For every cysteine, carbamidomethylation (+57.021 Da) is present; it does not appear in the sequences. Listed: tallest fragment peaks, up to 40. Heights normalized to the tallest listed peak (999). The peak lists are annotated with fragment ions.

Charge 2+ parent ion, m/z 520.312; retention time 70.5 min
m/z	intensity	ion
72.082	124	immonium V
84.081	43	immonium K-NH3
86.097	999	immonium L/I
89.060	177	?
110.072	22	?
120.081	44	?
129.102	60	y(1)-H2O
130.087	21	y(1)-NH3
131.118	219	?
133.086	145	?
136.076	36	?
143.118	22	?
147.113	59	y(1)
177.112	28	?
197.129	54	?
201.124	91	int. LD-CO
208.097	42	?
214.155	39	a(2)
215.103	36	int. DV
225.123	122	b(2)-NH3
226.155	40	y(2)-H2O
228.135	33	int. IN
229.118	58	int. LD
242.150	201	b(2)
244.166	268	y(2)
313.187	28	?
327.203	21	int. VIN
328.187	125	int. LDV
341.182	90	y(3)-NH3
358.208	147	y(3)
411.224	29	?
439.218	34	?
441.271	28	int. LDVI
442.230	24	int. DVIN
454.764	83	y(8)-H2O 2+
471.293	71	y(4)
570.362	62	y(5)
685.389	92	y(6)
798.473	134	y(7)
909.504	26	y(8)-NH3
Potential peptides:
  IQLDVINPK (near certain, 99%)
Modified residues: none | Chemical formula: C47H82N12O14 | Calculated monoisotopic mass: 1038.6073 Da | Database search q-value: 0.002 | Order taken from the database: I1-Q2

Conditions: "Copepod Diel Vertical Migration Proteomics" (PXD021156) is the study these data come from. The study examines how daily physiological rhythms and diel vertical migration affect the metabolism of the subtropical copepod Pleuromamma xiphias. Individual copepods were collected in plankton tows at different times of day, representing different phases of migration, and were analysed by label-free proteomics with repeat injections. Sample conditions: organism: Pleuromamma xiphias; material: whole body (single copepod); setting: open ocean, subtropical Atlantic, plankton tow. Enzyme: trypsin. The instrument in this experiment was Q Exactive; ions were fragmented by HCD.